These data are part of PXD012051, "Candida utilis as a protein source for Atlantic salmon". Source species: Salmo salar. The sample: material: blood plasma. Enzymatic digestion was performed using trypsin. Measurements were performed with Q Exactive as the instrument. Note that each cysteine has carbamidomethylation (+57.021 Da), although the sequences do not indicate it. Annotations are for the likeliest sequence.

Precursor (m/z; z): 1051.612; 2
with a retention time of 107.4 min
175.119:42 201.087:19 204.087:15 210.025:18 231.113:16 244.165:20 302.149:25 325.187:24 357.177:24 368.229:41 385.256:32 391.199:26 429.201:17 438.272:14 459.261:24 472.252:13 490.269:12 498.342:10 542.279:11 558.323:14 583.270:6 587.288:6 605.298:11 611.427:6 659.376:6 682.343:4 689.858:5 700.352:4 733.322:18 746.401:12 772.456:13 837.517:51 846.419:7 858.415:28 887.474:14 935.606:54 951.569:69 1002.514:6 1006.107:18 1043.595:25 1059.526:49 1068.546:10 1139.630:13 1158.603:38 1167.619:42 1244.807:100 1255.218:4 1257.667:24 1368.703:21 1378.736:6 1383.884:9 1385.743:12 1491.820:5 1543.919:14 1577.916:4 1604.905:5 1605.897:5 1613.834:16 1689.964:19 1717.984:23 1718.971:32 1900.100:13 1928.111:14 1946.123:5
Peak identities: 175.119 [y(1)+ +R], 385.256 [y(3)+ +PI], 498.342 [y(4)+ +I], 611.427 [y(5)+ +I], 935.606 [y(8)+ +PNI], 1244.807 [y(11)+ +PLV], 837.517 [y(14)++ +LCR], 951.569 [y(16)++ +VE], 201.087 [b(2)+ +AE], 429.201 [b(4)+ +VE], 542.279 [b(5)+ +L], 858.415 [b(7)+ +CR], 1068.546 [b(9)+ +PL], 1167.619 [b(10)+ +V], 1378.736 [b(12)+ +PN], 689.858 [b(12)++], 1491.820 [b(13)+ +I], 746.401 [b(13)++], 1604.905 [b(14)+ +I], 1717.984 [b(15)+ +I], 1928.111 [b(17)+ +PI], 368.229 [y(3)-NH3+], 1383.884 [y(12)-NH3+], 1543.919 [y(13)-NH3+], 772.456 [y(13)-NH3++], 1139.630 [a(10)+], 1689.964 [a(15)+], 1900.100 [a(17)+], 325.187 [int(PNI)], 438.272 [int(PNII)], 1605.897 [b(14)+ M+1]
Top candidate: AEVELCRPLVPNIIIPIR (99%)
Mods: only the fixed ones | Theoretical neutral mass: 2101.2082 Da | Bond coverage: 11 of 17 | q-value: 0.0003 | Species: Salmo salar | Precursor neutral mass: 2101.209 Da
Likely co-fragmented peptide: FTAAVDIQVVGDDLTVTNPK (2+), giving 244.165 [y(2)+], 391.199 [b(4)+], 490.269 [b(5)+], 558.323 [y(5)+], 605.298 [b(6)+], 659.376 [y(6)+], 1002.514 [y(9)+], 1059.526 [y(10)+], 1158.603 [y(11)+], 1257.667 [y(12)+], 1613.834 [y(15)+]